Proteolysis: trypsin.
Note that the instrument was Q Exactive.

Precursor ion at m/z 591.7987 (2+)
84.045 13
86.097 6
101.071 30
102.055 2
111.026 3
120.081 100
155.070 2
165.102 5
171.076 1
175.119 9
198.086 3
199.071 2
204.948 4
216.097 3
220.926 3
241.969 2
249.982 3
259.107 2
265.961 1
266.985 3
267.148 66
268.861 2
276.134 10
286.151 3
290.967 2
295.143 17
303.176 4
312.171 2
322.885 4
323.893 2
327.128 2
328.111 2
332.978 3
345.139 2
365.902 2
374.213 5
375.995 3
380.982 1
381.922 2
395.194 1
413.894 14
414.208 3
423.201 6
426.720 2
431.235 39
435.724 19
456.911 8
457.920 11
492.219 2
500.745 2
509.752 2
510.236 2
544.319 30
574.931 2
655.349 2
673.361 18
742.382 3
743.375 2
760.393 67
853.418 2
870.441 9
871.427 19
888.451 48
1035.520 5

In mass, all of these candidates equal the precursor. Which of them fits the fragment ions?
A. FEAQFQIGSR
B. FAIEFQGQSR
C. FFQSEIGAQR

Option C. Ion types: b and y; matched: 2 for A, 2 for B and 12 for C.

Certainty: 99%
Marked peaks:
84.05 → E-H2O immonium
86.10 → L/I immonium
101.07 → Q immonium
102.06 → E immonium
120.08 → F immonium
175.12 → y1
198.09 → internal QS-H2O
216.10 → internal QS
267.15 → a2
276.13 → internal FQ
286.15 → y2-NH3
295.14 → b2
303.18 → y2
327.13 → internal QSE-H2O
345.14 → internal QSE
374.21 → y3
414.21 → y4-NH3
423.20 → b3
431.24 → y4
435.72 → y8-H2O^2
492.22 → b4-H2O
509.75 → y9-NH3^2
510.24 → b4
544.32 → y5
655.35 → y6-H2O
673.36 → y6
742.38 → y7-H2O
760.39 → y7
870.44 → y8-H2O
871.43 → y8-NH3
888.45 → y8
1035.52 → y9